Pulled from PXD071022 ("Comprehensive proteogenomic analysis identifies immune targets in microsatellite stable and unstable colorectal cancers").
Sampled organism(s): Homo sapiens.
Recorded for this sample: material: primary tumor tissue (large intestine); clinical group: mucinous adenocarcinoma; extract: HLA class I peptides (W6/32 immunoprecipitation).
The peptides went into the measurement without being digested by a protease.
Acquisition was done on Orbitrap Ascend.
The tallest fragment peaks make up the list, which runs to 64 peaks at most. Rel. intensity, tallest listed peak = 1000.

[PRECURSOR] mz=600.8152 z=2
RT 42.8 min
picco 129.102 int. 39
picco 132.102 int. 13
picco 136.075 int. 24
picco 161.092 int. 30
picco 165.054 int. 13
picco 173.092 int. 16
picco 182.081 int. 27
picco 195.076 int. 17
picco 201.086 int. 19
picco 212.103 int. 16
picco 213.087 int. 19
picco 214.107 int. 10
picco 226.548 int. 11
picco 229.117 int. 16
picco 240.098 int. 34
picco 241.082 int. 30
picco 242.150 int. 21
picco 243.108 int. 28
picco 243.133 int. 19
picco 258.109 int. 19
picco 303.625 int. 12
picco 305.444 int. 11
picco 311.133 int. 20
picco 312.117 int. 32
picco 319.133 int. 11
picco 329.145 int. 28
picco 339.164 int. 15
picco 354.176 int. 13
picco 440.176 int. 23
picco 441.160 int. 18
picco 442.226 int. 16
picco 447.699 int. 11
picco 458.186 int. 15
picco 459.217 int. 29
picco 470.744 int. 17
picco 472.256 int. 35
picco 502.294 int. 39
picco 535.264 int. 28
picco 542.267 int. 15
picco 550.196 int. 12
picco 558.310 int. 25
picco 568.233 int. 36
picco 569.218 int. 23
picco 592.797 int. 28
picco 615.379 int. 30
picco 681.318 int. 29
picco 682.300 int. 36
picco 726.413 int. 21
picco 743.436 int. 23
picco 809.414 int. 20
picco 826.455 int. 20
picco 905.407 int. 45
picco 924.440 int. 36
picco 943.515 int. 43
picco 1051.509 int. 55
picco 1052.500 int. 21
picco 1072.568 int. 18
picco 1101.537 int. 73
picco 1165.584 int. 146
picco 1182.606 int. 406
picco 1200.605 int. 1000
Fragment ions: 1051.509 b9-H2O, 943.515 y8, 502.294 y4, 682.300 b6-NH3, 924.440 b8-NH3, 568.233 b5-H2O, 472.256 y8++, 240.098 b2-H2O, 312.117 b3-NH3, 615.379 y5, 241.082 b2-NH3, 681.318 b6-H2O, 535.264 b9++, 329.145 b3, 569.218 b5-NH3, 743.436 y6, 440.176 b4-H2O, 726.413 y6-NH3, 242.150 y2-H2O, 1052.500 b9-NH3, 809.414 b7-H2O, 311.133 b3-H2O, 243.133 y2-NH3, 258.109 b2, 441.160 b4-NH3, 1072.568 y9, 442.226 internal-AEQL, 458.186 b4, 132.102 y1
Best match: QEAEQLKNQI, probability 0.99
Modifications: none | Elemental formula: C50H85N15O19 | Theoretical neutral mass: 1199.6146 Da | Precursor error: +1.0 ppm | Matched intensity: 26% | Bond coverage: 7 of 9 | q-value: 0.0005 | Protein: Guanine nucleotide-binding protein G(I)/G(S)/G(T) subunit beta-1 (GNB1, P62873) | Organism: Homo sapiens | Measured neutral mass: 1199.616 Da